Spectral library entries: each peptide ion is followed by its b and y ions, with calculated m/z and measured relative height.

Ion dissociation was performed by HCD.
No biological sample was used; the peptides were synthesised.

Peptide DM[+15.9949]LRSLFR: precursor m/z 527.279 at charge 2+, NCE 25
175.119 24 y1
263.070 5 b2
322.187 8 y2
396.248 4 y6(2+)
435.271 3 y3
469.766 100 y7(2+)
522.303 8 y4
532.255 3 b4
732.371 6 b6
879.439 17 b7

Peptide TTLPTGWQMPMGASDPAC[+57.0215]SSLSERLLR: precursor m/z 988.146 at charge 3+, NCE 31
175.119 5 y1
203.103 10 b2
316.187 1 b3
401.287 1 y3
557.388 2 y4
610.824 1 y10(2+)
694.869 98 y12(2+)
752.383 1 y13(2+)
757.388 2 b7
795.899 3 y14(2+)
831.417 3 y15(2+)
859.928 8 y16(2+)
885.446 2 b8
925.448 4 y17(2+)
973.975 100 y18(2+)
1016.487 3 b9
1039.495 34 y19(2+)
1103.524 23 y20(2+)
1196.564 10 y21(2+)
1225.075 13 y22(2+)
1275.599 9 y23(2+)
1324.125 32 y24(2+)
1380.667 3 y25(2+)
1388.731 19 y12

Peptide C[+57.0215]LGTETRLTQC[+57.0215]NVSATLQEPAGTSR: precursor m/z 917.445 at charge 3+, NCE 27
274.122 18 b2
294.659 10 y6(2+)
588.310 89 y6
660.805 12 b11(2+)
717.353 57 y7
717.827 58 b12(2+)
767.361 100 b13(2+)
810.877 11 b14(2+)
845.411 80 y8
958.495 42 y9
1059.543 58 y10
1082.012 11 b19(2+)
1130.580 44 y11
1160.573 28 b10
1217.612 98 y12
1239.106 44 y23(2+)
1320.604 15 b11

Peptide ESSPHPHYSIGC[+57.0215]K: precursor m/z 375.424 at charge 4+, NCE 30
147.113 39 y1
307.143 24 y2
364.165 100 y3
366.843 11 y9(3+)
399.194 18 y10(3+)
432.705 18 y7(2+)
477.249 32 y4
481.232 34 y8(2+)
549.761 10 y9(2+)
564.281 44 y5
598.287 5 y10(2+)
727.344 23 y6
864.403 5 y7
961.456 24 y8